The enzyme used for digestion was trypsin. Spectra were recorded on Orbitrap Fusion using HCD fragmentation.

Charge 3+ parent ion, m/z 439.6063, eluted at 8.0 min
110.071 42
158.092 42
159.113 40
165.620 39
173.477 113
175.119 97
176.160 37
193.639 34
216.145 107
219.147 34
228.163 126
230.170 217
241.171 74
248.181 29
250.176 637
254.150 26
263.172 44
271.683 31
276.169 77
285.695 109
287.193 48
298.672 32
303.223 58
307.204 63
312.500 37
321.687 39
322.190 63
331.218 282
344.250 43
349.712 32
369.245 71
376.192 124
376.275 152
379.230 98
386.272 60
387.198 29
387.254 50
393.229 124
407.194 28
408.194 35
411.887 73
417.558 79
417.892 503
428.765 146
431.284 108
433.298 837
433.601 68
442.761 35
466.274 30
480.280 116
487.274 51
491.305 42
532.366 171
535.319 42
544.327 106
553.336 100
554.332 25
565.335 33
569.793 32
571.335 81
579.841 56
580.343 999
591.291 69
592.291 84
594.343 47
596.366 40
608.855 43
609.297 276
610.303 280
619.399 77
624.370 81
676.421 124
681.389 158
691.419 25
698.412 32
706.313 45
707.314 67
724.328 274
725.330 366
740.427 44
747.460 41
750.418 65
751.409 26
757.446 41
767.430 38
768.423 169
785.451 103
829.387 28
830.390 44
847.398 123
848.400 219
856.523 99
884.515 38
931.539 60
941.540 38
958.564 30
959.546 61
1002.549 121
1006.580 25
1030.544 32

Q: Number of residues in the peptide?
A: Residue count: 9.

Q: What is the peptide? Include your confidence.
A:
* (+229.16)-RPSAGSVGK(+229.16) (confident)

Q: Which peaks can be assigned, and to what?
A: [(193.639, "b1²⁺"), (230.170, "intact tag"), (349.712, "b5²⁺"), (376.275, "y1"), (386.272, "b1"), (393.229, "b6²⁺"), (433.298, "y2"), (433.601, "prec-H2O³⁺"), (442.761, "b7²⁺"), (466.274, "y8²⁺"), (532.366, "y3"), (553.336, "b3-NH3"), (619.399, "y4"), (624.370, "b4-NH3"), (676.421, "y5"), (681.389, "b5-NH3"), (698.412, "b5"), (747.460, "y6"), (767.430, "b6-H2O"), (768.423, "b6-NH3"), (785.451, "b6"), (856.523, "a7"), (884.515, "b7"), (931.539, "y8"), (941.540, "b8")]

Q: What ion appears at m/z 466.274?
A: At m/z 466.274: y8²⁺, corresponding to the last 8 residues (PSAGSVGK), charge 2+.